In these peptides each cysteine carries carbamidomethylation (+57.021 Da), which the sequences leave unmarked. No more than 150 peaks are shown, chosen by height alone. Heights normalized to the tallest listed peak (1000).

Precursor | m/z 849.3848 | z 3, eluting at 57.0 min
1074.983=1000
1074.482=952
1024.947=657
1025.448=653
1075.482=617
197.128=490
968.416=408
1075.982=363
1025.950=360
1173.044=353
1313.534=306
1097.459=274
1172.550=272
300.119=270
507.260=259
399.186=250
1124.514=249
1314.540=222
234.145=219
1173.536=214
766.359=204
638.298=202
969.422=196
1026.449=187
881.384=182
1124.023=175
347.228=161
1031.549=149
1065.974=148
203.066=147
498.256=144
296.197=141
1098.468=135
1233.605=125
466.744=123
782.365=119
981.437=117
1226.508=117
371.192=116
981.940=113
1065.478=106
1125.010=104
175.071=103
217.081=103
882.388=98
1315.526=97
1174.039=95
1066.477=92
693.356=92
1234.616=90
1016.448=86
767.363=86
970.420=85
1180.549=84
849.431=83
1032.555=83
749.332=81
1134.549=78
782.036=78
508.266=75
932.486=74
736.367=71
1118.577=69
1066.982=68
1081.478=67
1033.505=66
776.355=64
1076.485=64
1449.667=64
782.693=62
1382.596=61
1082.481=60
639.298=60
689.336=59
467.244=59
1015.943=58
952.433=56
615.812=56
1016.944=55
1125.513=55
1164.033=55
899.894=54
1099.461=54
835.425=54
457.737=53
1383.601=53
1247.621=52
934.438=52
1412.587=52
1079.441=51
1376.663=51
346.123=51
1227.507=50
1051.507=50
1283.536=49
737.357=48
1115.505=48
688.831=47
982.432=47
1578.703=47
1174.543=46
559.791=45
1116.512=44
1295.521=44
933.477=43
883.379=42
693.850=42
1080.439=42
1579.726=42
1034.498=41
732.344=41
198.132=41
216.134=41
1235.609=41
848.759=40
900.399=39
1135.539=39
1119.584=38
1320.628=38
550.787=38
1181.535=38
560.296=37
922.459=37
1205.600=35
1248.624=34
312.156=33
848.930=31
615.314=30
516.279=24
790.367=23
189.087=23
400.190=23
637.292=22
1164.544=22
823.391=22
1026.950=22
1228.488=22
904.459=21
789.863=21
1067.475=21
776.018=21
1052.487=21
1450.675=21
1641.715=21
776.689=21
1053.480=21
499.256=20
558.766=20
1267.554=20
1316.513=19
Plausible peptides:
* SDPVVSYRETVSEESDQMCLSK (very strong, 99%)
PTMs: only the fixed ones | Elemental formula: C104H168N28O42S2 | Explained intensity: 79% | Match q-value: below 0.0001 | Protein: Tr-type G domain-containing protein (A0A7M7G7I0) | Location: 559-580 | Taxon: Nasonia vitripennis | Precursor neutral mass: 2545.133 Da | Order taken from the database: S1-D2, S21-K22
Annotated peaks: 175.07 a2, 189.09 int(SE-CO), 197.13 int(PV), 198.13 int(PV) M+1, 203.07 b2, 216.13 y2-H2O, 217.08 int(SE), 234.15 y2, 296.20 int(PVV), 300.12 b3, 312.16 int(DPV), 346.12 int(SEE), 347.23 y3, 371.19 a4, 399.19 b4, 400.19 b4 M+1, 498.26 b5, 499.26 b5 M+1, 507.26 y4, 508.27 y4 M+1, 558.77 b10-H2O++, 638.30 y5, 639.30 y5 M+1, 749.33 y6-NH3, 766.36 y6, 767.36 y6 M+1, 782.04 y20+++, 782.37 y20+++ M+1, 782.69 y20+++ M+2, 789.86 b14++, 790.37 b14++ M+1, 881.38 y7, 882.39 y7 M+1, 899.89 y15++, 900.40 y15++ M+1, 904.46 b8, 968.42 y8, 969.42 y8 M+1, 970.42 y8 M+2, 981.44 y16++, 981.94 y16++ M+1, 1015.94 y17-H2O++, 1016.45 y17-H2O++ M+1, 1016.94 y17-H2O++ M+2, 1024.95 y17++, 1025.45 y17++ M+1, 1025.95 y17++ M+2, 1026.45 y17++ M+3, 1033.51 b9, 1065.48 y18-H2O++, 1065.97 y18-H2O++ M+1, 1066.48 y18-H2O++ M+2, 1066.98 y18-H2O++ M+3, 1074.48 y18++, 1074.98 y18++ M+1, 1075.48 y18++ M+2, 1075.98 y18++ M+3, 1079.44 y9-H2O, 1080.44 y9-H2O M+1, 1097.46 y9, 1098.47 y9 M+1, 1115.51 y19-NH3++, 1124.02 y19++, 1134.55 b10, 1164.03 y20-NH3++, 1164.54 y20-NH3++ M+1, 1172.55 y20++, 1173.04 y20++ M+1, 1173.54 y20++ M+2, 1174.04 y20++ M+3, 1226.51 y10, 1227.51 y10 M+1, 1233.61 b11, 1234.62 b11 M+1, 1235.61 b11 M+2, 1295.52 y11-H2O, 1313.53 y11, 1314.54 y11 M+1, 1320.63 b12, 1412.59 y12, 1449.67 b13, 1450.68 b13 M+1, 1578.70 b14

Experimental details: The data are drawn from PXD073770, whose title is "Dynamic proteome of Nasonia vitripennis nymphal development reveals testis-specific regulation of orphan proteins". Species: Nasonia vitripennis. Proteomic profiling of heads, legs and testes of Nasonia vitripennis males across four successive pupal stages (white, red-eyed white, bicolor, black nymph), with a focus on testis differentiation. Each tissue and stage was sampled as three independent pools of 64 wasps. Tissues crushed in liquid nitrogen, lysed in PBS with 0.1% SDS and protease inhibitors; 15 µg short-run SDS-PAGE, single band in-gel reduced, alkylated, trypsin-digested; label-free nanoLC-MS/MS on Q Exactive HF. Digestion was done with trypsin. The instrument was Q Exactive HF.